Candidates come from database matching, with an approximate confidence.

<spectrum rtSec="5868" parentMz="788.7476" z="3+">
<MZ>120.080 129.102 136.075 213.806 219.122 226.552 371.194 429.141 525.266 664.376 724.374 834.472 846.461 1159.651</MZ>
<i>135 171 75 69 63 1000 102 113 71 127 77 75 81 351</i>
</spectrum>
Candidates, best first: {"EGMEIIEQFKPDIGIVVAYGR": "uncertain, 60%"}
Neutral mass: 2363.221 Da
Peak assignments:
mz,ion
120.080,immonium F
136.075,immonium Y
371.194,int IEQ
429.141,b4-H2O
664.376,y6
834.472,y8
846.461,y15++
1159.651,y11

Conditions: The material is from Fervidobacterium changbaicum. Conditions of this sample: strain: CBS-1; genome: CP026721. Enzyme: trypsin. Spectra were acquired on Orbitrap Exploris 480.